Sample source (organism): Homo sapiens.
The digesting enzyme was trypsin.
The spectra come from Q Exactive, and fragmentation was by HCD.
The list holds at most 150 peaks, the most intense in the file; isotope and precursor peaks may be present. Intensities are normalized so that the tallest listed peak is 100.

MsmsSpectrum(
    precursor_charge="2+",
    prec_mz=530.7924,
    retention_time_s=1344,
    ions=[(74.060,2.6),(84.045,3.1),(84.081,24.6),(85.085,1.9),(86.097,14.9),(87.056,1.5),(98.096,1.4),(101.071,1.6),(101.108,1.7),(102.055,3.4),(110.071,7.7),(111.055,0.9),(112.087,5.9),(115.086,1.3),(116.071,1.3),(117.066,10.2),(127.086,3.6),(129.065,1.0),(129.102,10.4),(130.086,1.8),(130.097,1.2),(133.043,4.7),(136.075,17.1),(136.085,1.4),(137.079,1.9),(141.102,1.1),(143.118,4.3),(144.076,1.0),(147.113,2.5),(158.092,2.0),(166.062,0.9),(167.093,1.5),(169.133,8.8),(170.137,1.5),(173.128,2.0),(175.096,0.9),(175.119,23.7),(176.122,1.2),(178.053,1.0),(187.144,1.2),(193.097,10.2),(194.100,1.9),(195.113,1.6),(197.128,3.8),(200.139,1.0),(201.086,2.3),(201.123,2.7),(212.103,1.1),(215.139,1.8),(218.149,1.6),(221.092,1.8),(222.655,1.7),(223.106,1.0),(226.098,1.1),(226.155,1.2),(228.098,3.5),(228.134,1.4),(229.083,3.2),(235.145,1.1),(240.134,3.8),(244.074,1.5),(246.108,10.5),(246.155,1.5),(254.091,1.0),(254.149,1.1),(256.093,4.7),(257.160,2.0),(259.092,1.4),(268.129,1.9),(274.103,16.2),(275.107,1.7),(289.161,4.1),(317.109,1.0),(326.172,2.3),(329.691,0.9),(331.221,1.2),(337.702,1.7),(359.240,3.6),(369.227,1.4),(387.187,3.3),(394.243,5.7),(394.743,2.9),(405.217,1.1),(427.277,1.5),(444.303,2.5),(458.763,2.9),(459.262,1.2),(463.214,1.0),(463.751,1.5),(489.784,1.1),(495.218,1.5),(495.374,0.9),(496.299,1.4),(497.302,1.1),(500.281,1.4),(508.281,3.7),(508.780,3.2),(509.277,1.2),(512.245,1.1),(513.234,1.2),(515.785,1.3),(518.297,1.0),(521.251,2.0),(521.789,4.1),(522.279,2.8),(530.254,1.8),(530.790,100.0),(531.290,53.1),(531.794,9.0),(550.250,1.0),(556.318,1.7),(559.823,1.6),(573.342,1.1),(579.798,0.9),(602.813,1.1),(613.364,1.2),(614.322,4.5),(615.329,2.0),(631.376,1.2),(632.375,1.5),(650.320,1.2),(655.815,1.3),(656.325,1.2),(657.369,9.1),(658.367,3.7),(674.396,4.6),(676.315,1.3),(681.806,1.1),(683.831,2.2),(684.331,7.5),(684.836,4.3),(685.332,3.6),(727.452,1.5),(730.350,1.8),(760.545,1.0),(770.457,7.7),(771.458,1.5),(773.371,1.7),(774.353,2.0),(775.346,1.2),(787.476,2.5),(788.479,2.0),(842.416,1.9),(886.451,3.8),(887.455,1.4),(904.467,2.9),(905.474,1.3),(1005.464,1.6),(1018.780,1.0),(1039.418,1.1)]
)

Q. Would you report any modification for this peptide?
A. Yes, the peptide is modified: carbamidomethylation on the N-terminus.

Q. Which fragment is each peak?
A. 175.119 y1 +R, 331.221 y2 +R, 444.303 y3 +L, 573.342 y4 +E, 674.396 y5 +T, 337.702 y5^2+, 787.476 y6 +I, 394.243 y6^2+, 458.763 y7^2+ +E, 274.103 b2 +[Carbamidomethyl]-SE, 387.187 b3 +I, 886.451 b7, 158.092 y1-NH3, 427.277 y3-NH3, 556.318 y4-NH3, 657.369 y5-NH3, 770.457 y6-NH3, 256.093 b2-H2O, 117.066 a1, 246.108 a2, 521.789 parent-H2O^2+, 522.279 parent-NH3^2+, 530.790 parent^2+, 500.281 internal-TELR, 74.060 immonium T, 84.045 immonium E-H2O, 86.097 immonium L/I, 102.055 immonium E, 112.087 immonium R-NH3, 176.122 y1 isotope, 275.107 b2 isotope, 394.743 y6^2+ isotope, 459.262 y7^2+ isotope, 531.290 parent^2+ isotope, 531.794 parent^2+ 2nd isotope, 658.367 y5-NH3 isotope, 771.458 y6-NH3 isotope, 788.479 y6 isotope, 887.455 b7 isotope

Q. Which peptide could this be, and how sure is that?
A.
  [Carbamidomethyl]-SEITELRR (prob. 85%)

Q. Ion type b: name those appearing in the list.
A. b2, b3 and b7.

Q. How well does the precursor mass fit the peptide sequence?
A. The m/z calculates to 530.7909, so the error is +2.8 ppm.

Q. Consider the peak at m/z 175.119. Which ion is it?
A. The ion at m/z 175.119 is y1, corresponding to the last residue (R), charge 1+.